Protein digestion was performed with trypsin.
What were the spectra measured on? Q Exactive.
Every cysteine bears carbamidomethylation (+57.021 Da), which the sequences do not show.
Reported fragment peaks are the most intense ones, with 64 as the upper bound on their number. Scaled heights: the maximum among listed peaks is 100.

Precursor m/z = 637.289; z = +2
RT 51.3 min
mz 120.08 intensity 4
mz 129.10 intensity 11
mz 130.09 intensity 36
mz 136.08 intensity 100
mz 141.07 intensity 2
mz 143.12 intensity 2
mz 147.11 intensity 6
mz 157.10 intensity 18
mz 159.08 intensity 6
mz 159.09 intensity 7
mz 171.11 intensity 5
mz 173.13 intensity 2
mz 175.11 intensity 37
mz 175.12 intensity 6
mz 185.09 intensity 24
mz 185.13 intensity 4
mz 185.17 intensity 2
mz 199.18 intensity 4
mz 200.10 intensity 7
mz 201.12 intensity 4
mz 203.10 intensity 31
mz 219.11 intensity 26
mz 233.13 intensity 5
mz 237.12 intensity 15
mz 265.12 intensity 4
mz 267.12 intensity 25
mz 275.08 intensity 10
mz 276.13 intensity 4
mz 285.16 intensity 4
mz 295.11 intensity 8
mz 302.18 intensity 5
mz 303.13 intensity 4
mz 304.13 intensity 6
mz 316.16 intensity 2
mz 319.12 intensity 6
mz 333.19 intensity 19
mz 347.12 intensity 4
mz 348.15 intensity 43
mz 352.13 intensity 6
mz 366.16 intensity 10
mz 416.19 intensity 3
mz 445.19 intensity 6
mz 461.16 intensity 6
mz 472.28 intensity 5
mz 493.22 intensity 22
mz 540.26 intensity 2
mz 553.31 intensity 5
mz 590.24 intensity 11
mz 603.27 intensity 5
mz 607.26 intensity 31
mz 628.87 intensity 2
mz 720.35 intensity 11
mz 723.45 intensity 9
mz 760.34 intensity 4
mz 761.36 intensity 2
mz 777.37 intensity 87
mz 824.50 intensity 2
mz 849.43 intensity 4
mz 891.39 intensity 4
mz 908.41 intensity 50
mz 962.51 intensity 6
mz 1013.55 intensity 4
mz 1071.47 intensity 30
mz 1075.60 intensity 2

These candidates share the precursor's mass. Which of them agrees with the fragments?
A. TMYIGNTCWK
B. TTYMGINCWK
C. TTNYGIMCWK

B. Matched b and y ions per candidate: 3 for A, 10 for B and 5 for C.

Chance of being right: 0.99
Explained peaks: 136.08 [Y immonium], 777.37 [y6], 908.41 [y7], 348.15 [b3-H2O], 175.11 [a2], 130.09 [y1-NH3], 203.10 [b2], 607.26 [y4], 1071.47 [y8], 267.12 [int(YM-CO)], 185.09 [b2-H2O], 493.22 [y3], 333.19 [y2], 237.12 [int(TY-CO)], 590.24 [y4-NH3], 129.10 [y1-H2O], 720.35 [y5], 366.16 [b3], 275.08 [int(NC)], 295.11 [int(YM)], 159.09 [W immonium], 147.11 [y1], 352.13 [int(YMG)], 461.16 [int(NCW)], 319.12 [int(CW-CO)], 445.19 [int(GINC)], 171.11 [int(GI)], 760.34 [y6-NH3], 347.12 [int(CW)], 285.16 [int(GIN)], 265.12 [int(TY)], 891.39 [y7-NH3], 416.19 [int(MGIN)], 316.16 [y2-NH3], 143.12 [int(GI-CO)], 761.36 [y6-NH3 M+1]